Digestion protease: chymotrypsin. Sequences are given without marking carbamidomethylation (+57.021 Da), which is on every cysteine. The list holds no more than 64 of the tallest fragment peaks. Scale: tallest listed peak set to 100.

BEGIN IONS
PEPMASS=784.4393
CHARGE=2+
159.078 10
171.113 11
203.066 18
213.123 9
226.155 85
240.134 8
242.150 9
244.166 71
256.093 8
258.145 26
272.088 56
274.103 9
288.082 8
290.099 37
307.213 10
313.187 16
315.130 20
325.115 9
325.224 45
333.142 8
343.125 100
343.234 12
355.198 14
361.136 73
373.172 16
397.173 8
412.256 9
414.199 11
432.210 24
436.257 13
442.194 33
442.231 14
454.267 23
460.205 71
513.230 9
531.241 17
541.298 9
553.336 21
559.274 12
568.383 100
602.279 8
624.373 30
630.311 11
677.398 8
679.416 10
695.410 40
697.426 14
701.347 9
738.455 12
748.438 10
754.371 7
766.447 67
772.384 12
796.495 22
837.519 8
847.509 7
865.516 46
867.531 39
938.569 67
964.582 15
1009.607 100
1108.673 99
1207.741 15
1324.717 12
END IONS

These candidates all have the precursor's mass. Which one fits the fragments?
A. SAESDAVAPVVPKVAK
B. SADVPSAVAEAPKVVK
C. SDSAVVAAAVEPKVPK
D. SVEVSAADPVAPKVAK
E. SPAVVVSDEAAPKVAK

C, peptide SDSAVVAAAVEPKVPK. Compare the matched b and y ions: 1 for A, 3 for B, 19 for C, 0 for D and 3 for E.

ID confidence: near certain
Labelled peaks:
- 159.078: int(SA)
- 171.113: int(AV)
- 203.066: b2
- 226.155: y2-H2O
- 240.134: int(SAV-H2O)
- 242.150: int(VAA)
- 244.166: y2
- 256.093: int(DSA-H2O)
- 258.145: int(SAV)
- 272.088: b3-H2O
- 274.103: int(DSA)
- 290.099: b3
- 313.187: int(VAAA)
- 325.224: y3-H2O
- 333.142: a4
- 343.125: b4-H2O
- 343.234: y3
- 355.198: int(EPK)
- 361.136: b4
- 373.172: int(DSAV)
- 432.210: a5
- 442.194: b5-H2O
- 454.267: int(VEPK)
- 460.205: b5
- 559.274: b6
- 568.383: y5
- 630.311: b7
- 679.416: y6-H2O
- 697.426: y6
- 701.347: b8
- 754.371: b9-H2O
- 772.384: b9
- 796.495: y7
- 867.531: y8
- 938.569: y9
- 1009.607: y10
- 1108.673: y11
- 1207.741: y12
- 1324.717: b14